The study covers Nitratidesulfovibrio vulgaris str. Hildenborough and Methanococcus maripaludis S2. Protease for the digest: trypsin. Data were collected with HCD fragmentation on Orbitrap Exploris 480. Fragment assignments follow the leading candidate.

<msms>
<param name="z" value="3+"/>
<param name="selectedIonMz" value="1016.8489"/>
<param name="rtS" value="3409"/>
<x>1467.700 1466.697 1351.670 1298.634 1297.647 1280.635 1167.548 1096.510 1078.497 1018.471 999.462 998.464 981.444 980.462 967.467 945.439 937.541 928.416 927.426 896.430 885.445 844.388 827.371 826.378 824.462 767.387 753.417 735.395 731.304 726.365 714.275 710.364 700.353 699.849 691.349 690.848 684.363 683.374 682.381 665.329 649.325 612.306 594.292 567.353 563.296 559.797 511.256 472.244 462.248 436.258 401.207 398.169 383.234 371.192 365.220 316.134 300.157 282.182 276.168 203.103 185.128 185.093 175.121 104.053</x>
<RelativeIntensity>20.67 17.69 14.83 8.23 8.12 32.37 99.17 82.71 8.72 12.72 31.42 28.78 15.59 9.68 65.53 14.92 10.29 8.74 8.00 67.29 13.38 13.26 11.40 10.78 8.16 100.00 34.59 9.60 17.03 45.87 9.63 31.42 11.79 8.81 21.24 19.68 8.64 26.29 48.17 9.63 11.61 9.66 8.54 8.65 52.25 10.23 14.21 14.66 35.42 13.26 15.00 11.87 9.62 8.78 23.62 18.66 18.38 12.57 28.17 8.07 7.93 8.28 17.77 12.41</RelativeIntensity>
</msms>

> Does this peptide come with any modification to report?
No modification to report.

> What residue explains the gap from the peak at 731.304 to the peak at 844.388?
The step is 113.084; leucine or isoleucine (L/I) has residue mass 113.084 and matches it.

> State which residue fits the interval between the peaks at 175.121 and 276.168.
Gap 101.047: threonine (T), residue mass 101.048.

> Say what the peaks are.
{"y1": 175.121, "y2": 276.168, "y3": 462.248, "y4": 563.296, "y5": 710.364, "y6": 767.387, "y7": 896.430, "y8": 967.467, "y9": 1096.510, "y10": 1167.548, "y11": 1280.635, "y12": 1351.670, "y13": 1466.697, "b2": 203.103, "b7": 731.304, "b8": 844.388, "b9": 945.439, "b13": 1297.647, "y9-H2O": 1078.497, "b2-H2O": 185.093, "b3-H2O": 316.134, "b7-NH3": 714.275, "b8-H2O": 826.378, "b8-NH3": 827.371, "b9-H2O": 927.426, "b9-NH3": 928.416, "b10-H2O": 998.464, "int AL": 185.128, "int APL": 282.182, "int ALD": 300.157, "int ALDA": 371.192, "int PDNA": 398.169, "int TALD": 401.207, "int PDNAL": 511.256, "int PLATAL": 567.353, "immonium M": 104.053, "b10-H2O isotope": 999.462, "y13 isotope": 1467.700}

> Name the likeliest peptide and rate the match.
TTMPDNALTAPLATALDALAEAEGFTWTR [0.99]

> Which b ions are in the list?
b2, b7, b8, b9 and b13.